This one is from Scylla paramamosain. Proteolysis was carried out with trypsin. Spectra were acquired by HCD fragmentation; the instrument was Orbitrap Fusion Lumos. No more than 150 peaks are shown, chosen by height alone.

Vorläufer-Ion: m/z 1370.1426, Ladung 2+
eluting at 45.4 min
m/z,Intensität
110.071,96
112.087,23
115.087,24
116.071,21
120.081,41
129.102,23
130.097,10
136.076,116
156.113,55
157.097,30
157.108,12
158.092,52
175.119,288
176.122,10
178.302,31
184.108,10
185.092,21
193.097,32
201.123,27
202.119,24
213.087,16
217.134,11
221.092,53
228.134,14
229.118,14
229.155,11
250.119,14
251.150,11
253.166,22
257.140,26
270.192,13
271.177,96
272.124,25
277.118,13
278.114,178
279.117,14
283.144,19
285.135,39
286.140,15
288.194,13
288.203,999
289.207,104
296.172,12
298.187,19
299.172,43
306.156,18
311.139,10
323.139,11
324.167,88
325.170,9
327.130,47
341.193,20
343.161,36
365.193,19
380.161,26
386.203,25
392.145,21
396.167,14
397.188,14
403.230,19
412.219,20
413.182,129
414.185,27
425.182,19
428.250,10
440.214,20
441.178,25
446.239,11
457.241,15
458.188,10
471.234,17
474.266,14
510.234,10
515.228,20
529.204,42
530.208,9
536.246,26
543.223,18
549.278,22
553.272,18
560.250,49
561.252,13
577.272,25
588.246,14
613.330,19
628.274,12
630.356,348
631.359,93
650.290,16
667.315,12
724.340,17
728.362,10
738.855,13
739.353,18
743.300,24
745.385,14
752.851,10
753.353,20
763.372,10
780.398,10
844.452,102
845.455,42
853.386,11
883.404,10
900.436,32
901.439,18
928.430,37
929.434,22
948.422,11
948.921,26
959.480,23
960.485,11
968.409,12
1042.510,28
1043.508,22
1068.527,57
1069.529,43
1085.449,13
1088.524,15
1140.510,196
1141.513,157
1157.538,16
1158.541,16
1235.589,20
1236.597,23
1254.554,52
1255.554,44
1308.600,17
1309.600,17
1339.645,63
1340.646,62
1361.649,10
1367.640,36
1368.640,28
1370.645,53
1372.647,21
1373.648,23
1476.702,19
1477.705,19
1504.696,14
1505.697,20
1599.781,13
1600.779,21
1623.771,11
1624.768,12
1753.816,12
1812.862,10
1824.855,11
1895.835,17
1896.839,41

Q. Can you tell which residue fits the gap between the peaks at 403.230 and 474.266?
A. The match is alanine (A): gap 71.036, residue mass 71.037.

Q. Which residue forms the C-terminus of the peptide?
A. Residue: arginine (R).

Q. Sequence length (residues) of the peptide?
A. It has 24 residues.

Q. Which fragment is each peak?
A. 175.119 (y1 +R); 288.203 (y2 +I); 403.230 (y3 +D); 474.266 (y4 +A); 630.356 (y6 +GV); 745.385 (y7 +D); 844.452 (y8 +V); 959.480 (y9 +D); 1088.524 (y10 +E); 1235.589 (y11 +F); 1372.647 (y12 +H); 1599.781 (y14 +NI); 221.092 (b2 +YG); 278.114 (b3 +G); 441.178 (b4 +Y); 588.246 (b5 +F); 928.430 (b8 +PSR); 1140.510 (b10 +PD); 1254.554 (b11 +N); 1367.640 (b12 +I); 1504.696 (b13 +H); 752.851 (b13^2); 1895.835 (b16 +FED); 948.422 (b16^2); 157.108 (y1-18); 158.092 (y1-17); 270.192 (y2-18); 271.177 (y2-17); 386.203 (y3-17); 457.241 (y4-17); 613.330 (y6-17); 728.362 (y7-17); 193.097 (a2); 250.119 (a3); 413.182 (a4); 560.250 (a5); 900.436 (a8); 1339.645 (a12); 1476.702 (a13); 129.102 (internal-GV-28); 157.097 (internal-GV); 185.092 (internal-PS); 201.123 (internal-DI-28); 213.087 (internal-PD); 228.134 (internal-NI); 229.118 (internal-DI); 251.150 (internal-IH); 257.140 (internal-HF-28); 272.124 (internal-VDG); 277.118 (internal-FE); 283.144 (internal-YF-28); 285.135 (internal-HF); 286.140 (internal-VAD); 311.139 (internal-YF); 327.130 (internal-PDN); 341.193 (internal-PSR); 343.161 (internal-DNI); 365.193 (internal-NIH); 392.145 (internal-FED); 425.182 (internal-GGYF); 440.214 (internal-PDNI); 529.204 (internal-HFED); 553.272 (internal-PSRPD); 577.272 (internal-PDNIH); 667.315 (internal-PSRPDN); 724.340 (internal-PDNIHF); 110.071 (imm H); 112.087 (imm R-17); 120.081 (imm F); 136.076 (imm Y); 176.122 (y1+i); 279.117 (b3+i); 289.207 (y2+i); 414.185 (a4+i); 530.208 (internal-HFED+i); 561.252 (a5+i); 631.359 (y6+i); 845.455 (y8+i); 901.439 (a8+i); 929.434 (b8+i); 960.485 (y9+i); 1141.513 (b10+i); 1236.597 (y11+i); 1255.554 (b11+i); 1340.646 (a12+i); 1368.640 (b12+i); 1373.648 (y12+i); 1477.705 (a13+i); 1505.697 (b13+i); 1600.779 (y14+i)

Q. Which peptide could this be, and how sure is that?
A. YGGYFPSRPDNIHFEDVDGVADIR
Confidence: 99%